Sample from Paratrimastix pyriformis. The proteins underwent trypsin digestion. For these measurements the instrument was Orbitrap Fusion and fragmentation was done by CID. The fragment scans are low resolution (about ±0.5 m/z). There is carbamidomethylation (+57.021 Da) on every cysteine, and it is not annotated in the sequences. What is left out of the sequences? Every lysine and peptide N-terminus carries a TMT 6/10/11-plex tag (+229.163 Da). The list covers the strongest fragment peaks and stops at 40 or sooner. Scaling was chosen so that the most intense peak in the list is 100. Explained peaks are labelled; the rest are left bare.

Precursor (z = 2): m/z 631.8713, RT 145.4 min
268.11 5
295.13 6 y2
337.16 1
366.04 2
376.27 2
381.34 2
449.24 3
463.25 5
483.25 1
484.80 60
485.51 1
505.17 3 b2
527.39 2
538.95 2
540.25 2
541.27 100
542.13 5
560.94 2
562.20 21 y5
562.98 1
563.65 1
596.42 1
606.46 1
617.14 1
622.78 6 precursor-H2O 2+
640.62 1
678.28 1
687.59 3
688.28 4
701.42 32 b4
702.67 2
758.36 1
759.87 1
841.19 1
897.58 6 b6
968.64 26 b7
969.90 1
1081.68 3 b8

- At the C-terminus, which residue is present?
  Y, that is, tyrosine.

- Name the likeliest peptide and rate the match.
    FQPVPVALY (99%)

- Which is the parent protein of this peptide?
  Cell wall regulatory locus protein (PAPYR_3051, A0ABQ8UNN9), residues 379 to 387.

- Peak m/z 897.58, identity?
  The peak at m/z 897.58 is assigned to b6, which represents the first 6 residues (FQPVPV), charge 1+.

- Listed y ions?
  y2 and y5.

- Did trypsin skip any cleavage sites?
  Count: 0.